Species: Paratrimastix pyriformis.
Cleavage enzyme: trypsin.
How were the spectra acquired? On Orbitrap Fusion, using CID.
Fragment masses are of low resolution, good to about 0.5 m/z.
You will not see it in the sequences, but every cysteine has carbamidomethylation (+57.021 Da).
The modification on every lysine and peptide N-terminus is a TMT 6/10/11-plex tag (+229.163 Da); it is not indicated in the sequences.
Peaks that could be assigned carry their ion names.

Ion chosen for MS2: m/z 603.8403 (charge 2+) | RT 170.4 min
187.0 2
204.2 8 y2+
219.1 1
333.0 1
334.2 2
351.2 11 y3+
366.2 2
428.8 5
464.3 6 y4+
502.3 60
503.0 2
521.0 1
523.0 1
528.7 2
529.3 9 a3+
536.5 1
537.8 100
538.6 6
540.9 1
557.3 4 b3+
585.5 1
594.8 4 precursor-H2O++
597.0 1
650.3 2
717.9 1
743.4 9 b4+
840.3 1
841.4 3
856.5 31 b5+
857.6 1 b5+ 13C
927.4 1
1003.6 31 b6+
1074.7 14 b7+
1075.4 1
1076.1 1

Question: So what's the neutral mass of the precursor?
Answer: 1205.666 Da, from (m/z − 1.00728) × 2.

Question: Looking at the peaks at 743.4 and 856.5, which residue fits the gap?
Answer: Subtraction gives 113.1, which matches the residue mass of leucine or isoleucine (L/I) (113.1).

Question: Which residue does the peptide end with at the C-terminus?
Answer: Asparagine, N.

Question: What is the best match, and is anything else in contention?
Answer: IDVWLFAN
Est. probability: 99%

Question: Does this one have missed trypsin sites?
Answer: No, none.

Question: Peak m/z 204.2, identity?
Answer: Assignment for m/z 204.2: y2+, i.e. the last 2 residues (AN), charge 1+.

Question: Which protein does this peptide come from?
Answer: Small nuclear ribonucleoprotein E (PAPYR_3546, A0ABQ8US44), residues 18 to 25.

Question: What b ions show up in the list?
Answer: b3, b4, b5, b6 and b7.